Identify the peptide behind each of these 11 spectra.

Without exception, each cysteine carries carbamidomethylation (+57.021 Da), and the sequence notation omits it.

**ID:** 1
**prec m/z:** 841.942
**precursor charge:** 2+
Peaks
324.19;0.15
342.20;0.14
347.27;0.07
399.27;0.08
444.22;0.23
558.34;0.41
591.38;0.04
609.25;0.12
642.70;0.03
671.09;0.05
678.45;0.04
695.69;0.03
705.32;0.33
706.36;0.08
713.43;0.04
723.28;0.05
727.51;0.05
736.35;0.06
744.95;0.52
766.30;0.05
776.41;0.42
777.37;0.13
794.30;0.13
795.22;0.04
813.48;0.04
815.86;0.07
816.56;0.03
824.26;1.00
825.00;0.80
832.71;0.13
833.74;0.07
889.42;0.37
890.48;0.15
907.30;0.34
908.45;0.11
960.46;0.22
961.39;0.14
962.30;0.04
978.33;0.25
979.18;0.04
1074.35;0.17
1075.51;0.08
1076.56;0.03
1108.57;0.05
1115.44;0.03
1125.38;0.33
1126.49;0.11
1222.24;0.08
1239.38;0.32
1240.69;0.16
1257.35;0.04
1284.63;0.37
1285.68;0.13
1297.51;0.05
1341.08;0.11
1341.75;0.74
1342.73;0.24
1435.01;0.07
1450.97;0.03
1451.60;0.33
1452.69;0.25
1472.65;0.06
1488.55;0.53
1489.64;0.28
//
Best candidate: GHFGPINALAFNPDGR, very high
Assigned peaks: b3-H2O 324.19 | b3 342.20 | y3 347.27 | b4 399.27 | y4 444.22 | y5 558.34 | b6-H2O 591.38 | b6 609.25 | y6 705.32 | b7 723.28 | y14²⁺ 744.95 | a8 766.30 | y7 776.41 | b8 794.30 | b8 13C 795.22 | y15²⁺ 813.48 | prec-H2O²⁺ 832.71 | y8 889.42 | b9 907.30 | b9 13C 908.45 | y9 960.46 | y9 13C 961.39 | b10 978.33 | b10 13C 979.18 | y10 1074.35 | y10 13C 1075.51 | b11-NH3 1108.57 | b11 1125.38 | b11 13C 1126.49 | b12 1239.38 | y12 1284.63 | y12 13C 1285.68 | y13 1341.75 | y13 13C 1342.73 | b14 1451.60 | b14 13C 1452.69 | y14 1488.55 | y14 13C 1489.64

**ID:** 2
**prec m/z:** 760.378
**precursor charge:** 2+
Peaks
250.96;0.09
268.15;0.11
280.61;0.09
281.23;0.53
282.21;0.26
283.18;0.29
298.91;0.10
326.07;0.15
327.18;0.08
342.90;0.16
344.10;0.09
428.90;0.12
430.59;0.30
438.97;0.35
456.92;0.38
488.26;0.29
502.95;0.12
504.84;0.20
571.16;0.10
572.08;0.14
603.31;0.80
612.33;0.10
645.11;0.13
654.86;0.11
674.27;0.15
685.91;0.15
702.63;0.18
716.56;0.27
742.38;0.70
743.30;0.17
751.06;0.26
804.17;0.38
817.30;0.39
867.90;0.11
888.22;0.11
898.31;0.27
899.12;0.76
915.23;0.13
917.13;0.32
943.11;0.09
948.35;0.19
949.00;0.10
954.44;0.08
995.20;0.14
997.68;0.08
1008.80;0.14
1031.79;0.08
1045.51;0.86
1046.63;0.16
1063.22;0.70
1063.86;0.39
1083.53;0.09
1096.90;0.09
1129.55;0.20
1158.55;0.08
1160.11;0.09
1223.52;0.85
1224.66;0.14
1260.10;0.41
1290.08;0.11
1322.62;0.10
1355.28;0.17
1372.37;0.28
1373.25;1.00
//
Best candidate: (ac)-AETLDMTLDDIIK, very high
Assigned peaks: b3-H2O 326.07 | b4-H2O 438.97 | b4 456.92 | y4 488.26 | b5 572.08 | y5 603.31 | prec-H2O²⁺ 751.06 | b7 804.17 | y7 817.30 | b8 917.13 | y8 948.35 | y9 1063.22 | b12 1373.25

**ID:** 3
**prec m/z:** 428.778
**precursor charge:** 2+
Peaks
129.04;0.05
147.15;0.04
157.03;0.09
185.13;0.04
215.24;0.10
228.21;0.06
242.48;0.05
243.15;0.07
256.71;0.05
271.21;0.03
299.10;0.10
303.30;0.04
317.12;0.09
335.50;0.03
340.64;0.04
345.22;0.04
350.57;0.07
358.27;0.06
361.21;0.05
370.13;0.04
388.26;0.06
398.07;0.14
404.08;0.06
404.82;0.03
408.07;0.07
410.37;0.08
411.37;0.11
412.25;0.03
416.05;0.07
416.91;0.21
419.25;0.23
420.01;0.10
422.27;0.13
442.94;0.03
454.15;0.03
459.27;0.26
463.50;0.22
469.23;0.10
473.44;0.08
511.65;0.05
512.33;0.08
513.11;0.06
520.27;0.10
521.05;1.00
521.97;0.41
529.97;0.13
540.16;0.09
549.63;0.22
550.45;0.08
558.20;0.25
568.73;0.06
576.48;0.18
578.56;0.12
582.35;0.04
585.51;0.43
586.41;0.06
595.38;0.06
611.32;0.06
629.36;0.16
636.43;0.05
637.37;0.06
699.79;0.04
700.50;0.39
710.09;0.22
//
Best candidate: GVAAVAAAVK, very high
Assigned peaks: y1 147.15 | b2 157.03 | a4 271.21 | b4 299.10 | y3 317.12 | y4 388.26 | b5 398.07 | y5 459.27 | b6 469.23 | b7 540.16 | y6 558.20 | b8 611.32 | y7 629.36 | y8 700.50

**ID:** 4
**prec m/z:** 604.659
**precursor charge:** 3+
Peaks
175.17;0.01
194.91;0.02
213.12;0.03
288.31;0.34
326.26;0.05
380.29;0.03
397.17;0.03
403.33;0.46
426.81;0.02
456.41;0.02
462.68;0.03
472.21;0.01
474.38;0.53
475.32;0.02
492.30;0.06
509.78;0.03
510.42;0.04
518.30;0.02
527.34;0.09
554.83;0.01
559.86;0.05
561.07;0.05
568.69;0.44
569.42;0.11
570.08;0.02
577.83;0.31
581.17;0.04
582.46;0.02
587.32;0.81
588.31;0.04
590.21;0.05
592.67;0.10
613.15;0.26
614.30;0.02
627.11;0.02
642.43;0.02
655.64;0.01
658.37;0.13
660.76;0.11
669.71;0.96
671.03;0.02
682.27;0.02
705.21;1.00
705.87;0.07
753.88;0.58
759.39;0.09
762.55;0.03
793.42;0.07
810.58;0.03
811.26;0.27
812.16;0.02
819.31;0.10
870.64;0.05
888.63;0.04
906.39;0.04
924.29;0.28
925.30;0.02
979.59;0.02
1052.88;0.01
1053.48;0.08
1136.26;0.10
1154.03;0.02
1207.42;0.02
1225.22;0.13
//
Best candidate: IPAEVATEIETAIADLR, very high
Assigned peaks: y2 288.31 | y7²⁺ 380.29 | b8-H2O²⁺ 397.17 | y3 403.33 | b9²⁺ 462.68 | y4 474.38 | y4 13C 475.32 | b5 510.42 | b10-H2O²⁺ 518.30 | b10²⁺ 527.34 | b11-H2O²⁺ 568.69 | b11²⁺ 577.83 | b6 581.17 | y5 587.32 | y5 13C 588.31 | b12²⁺ 613.15 | y6 658.37 | b13-H2O²⁺ 660.76 | b13²⁺ 669.71 | b7 682.27 | b14²⁺ 705.21 | b15-H2O²⁺ 753.88 | y7 759.39 | b8-H2O 793.42 | b16-H2O²⁺ 810.58 | b8 811.26 | b8 13C 812.16 | b16²⁺ 819.31 | y8 888.63 | b9-H2O 906.39 | b9 924.29 | b9 13C 925.30 | b10 1053.48

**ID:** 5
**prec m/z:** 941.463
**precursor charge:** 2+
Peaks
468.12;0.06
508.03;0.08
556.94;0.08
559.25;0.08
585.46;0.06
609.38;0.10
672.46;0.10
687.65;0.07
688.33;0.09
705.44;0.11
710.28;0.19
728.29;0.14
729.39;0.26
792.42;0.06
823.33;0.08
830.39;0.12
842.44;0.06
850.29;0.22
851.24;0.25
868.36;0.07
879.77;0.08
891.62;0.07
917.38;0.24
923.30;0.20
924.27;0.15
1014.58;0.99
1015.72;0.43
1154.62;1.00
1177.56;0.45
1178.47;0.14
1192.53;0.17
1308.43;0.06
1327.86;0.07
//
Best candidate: LGMGTNMYPSSALLGQNK, high
Assigned peaks: y10²⁺ 508.03 | y5 559.25 | y6 672.46 | b7-NH3 688.33 | b7 705.44 | y8 830.39 | b8-H2O 850.29 | b8-NH3 851.24 | b8 868.36 | y9 917.38 | y10 1014.58 | y10 13C 1015.72 | y11 1177.56 | y11 13C 1178.47 | b12-H2O 1192.53 | y12 1308.43

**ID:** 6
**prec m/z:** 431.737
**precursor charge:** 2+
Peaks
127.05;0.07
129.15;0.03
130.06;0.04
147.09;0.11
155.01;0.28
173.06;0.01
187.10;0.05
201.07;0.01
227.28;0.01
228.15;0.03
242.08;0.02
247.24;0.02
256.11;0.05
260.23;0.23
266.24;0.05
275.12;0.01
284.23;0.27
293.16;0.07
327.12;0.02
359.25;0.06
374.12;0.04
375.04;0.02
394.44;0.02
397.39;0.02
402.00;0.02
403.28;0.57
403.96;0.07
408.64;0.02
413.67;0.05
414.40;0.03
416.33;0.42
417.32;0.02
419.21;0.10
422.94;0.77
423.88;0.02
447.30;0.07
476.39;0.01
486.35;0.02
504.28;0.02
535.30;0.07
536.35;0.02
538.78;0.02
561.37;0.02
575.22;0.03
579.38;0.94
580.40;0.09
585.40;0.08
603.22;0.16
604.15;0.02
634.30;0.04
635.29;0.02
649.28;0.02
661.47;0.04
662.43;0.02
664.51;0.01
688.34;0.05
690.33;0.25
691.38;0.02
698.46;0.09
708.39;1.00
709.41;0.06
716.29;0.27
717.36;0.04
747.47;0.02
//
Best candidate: GPEYGVLK, very high
Assigned peaks: a2 127.05 | y1-H2O 129.15 | y1-NH3 130.06 | y1 147.09 | b2 155.01 | a3 256.11 | y2 260.23 | b3-H2O 266.24 | b3 284.23 | y3 359.25 | y7²⁺ 403.28 | y4 416.33 | y4 13C 417.32 | a4 419.21 | prec-H2O²⁺ 422.94 | b4 447.30 | y5 579.38 | y5 13C 580.40 | b6-H2O 585.40 | b6 603.22 | b6 13C 604.15 | a7 688.34 | y6-H2O 690.33 | b7-H2O 698.46 | y6 708.39 | y6 13C 709.41 | b7 716.29 | b7 13C 717.36

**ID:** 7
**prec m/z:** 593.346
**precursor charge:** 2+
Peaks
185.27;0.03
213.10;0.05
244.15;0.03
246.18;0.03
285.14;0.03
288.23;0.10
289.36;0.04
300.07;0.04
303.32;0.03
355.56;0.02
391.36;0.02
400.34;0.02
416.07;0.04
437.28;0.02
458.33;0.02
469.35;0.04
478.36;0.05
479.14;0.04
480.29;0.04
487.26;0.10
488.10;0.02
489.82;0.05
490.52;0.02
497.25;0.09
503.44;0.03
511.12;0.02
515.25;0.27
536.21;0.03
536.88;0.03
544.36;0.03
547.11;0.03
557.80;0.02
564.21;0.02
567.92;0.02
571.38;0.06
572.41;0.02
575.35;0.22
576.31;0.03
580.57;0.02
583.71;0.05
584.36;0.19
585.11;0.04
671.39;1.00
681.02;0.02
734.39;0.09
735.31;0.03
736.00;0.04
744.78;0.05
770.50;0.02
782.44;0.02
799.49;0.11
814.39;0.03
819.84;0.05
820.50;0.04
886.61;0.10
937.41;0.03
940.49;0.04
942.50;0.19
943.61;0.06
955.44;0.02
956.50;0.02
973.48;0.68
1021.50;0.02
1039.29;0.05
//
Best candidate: LVSSQPASGIVK, very high
Assigned peaks: a2 185.27 | b2 213.10 | y2 246.18 | b3 300.07 | a5 or y10²⁺ 487.26 | b5-H2O 497.25 | y5 503.44 | b5 515.25 | y11²⁺ 536.88 | y7 671.39 | b8 770.50 | y8 799.49 | y9 886.61 | b10 940.49 | y10-H2O 955.44 | y10 973.48 | b11-H2O 1021.50

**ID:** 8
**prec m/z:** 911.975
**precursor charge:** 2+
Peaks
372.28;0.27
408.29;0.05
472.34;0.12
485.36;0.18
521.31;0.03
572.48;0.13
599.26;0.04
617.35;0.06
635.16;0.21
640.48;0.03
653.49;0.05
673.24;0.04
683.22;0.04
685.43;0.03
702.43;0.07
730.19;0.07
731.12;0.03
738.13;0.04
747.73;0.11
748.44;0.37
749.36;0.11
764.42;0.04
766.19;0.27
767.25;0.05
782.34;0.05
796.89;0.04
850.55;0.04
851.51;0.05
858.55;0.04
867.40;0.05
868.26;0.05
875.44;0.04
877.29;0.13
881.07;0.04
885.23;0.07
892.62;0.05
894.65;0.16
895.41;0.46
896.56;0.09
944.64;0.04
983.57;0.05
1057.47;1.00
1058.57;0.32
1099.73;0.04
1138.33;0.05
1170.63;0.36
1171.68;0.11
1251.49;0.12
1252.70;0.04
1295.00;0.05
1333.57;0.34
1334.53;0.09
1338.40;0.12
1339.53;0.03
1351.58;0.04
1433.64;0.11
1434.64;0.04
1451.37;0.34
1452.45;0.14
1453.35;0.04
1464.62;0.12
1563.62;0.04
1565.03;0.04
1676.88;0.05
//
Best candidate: TEGAMYLFPQLSLPQK, very high
Assigned peaks: y3 372.28 | y4 485.36 | y5 572.48 | b6-H2O 635.16 | y6 685.43 | a7 738.13 | b7-H2O 748.44 | b7-H2O 13C 749.36 | b7 766.19 | b7 13C 767.25 | y14²⁺ 796.89 | a8 885.23 | b8-H2O 895.41 | b8-H2O 13C 896.56 | y9 1057.47 | y9 13C 1058.57 | b10 1138.33 | y10 1170.63 | y10 13C 1171.68 | b11 1251.49 | y11 1333.57 | y11 13C 1334.53 | b12 1338.40 | b12 13C 1339.53 | b13-H2O 1433.64 | b13 1451.37 | b13 13C 1452.45 | y12 1464.62 | b15 1676.88

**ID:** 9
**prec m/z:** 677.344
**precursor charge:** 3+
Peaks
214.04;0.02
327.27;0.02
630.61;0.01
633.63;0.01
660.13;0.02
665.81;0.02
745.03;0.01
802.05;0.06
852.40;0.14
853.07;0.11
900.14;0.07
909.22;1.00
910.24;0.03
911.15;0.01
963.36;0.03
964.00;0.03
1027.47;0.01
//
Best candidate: NVLTNFWGMSFTTDKLR, high
Assigned peaks: b2 214.04 | b3 327.27 | y13²⁺ 802.05 | y14²⁺ 852.40 | y15-H2O²⁺ 900.14 | y15²⁺ 909.22

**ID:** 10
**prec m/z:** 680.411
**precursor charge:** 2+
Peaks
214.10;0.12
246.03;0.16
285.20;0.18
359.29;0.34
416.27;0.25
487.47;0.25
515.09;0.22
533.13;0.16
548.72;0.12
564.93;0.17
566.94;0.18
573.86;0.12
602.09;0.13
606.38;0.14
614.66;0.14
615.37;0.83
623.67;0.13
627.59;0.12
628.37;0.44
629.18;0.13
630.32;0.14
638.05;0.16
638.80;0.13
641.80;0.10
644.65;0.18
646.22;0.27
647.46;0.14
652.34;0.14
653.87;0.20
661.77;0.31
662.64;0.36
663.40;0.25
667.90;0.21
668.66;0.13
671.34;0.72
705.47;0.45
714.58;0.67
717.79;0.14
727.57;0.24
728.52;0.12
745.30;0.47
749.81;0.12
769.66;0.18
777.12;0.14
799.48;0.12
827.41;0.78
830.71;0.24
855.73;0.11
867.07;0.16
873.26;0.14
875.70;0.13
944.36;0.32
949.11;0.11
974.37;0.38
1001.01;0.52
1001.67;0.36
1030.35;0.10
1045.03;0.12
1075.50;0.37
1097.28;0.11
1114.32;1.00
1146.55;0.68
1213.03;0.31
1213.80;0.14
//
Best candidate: NVATFLVQAGIVK, very high
Assigned peaks: b2 214.10 | y2 246.03 | b3 285.20 | y3 359.29 | y4 416.27 | b5-H2O 515.09 | b5 533.13 | y11²⁺ 573.86 | y6 615.37 | b6 646.22 | prec-H2O²⁺ 671.34 | y7 714.58 | b7 745.30 | y8 827.41 | b8 873.26 | b9 944.36 | y9 974.37 | b10 1001.67 | y10 1075.50 | b11 1114.32 | y11 1146.55

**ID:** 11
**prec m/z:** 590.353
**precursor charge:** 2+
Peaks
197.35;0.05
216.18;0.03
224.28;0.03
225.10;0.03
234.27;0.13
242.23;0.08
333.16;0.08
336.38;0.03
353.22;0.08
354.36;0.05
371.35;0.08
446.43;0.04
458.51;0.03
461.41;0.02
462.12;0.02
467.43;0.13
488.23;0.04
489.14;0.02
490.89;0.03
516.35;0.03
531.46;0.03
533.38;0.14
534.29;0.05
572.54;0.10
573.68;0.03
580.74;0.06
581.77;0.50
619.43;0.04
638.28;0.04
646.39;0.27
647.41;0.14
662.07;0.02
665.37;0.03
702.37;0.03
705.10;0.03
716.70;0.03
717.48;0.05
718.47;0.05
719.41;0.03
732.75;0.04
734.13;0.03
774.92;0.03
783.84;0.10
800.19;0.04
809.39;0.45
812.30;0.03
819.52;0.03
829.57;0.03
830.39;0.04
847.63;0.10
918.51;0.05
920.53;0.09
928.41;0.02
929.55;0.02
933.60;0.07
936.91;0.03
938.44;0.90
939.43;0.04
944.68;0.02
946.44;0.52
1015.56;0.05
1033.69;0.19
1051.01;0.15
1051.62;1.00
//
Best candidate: KLEYLSLVSK, very high
Assigned peaks: y2-H2O 216.18 | b2-H2O 224.28 | b2-NH3 225.10 | y2 234.27 | b2 242.23 | y3 333.16 | b3-H2O 353.22 | b3 371.35 | y4 446.43 | y5 533.38 | prec-H2O²⁺ 581.77 | a5 619.43 | y6 646.39 | b6-NH3 717.48 | y7 809.39 | a7 819.52 | b7-H2O 829.57 | b7-NH3 830.39 | b7 847.63 | y8-H2O 920.53 | b8-NH3 929.55 | y8 938.44 | y8 13C 939.43 | b8 946.44 | b9-H2O 1015.56 | b9 1033.69 | y9 1051.62

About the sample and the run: Sample organism: Oryza sativa. Digestion of the proteins employed trypsin. Acquired on LTQ Orbitrap. Low-resolution MS/MS; allow 0.5 m/z on fragment masses.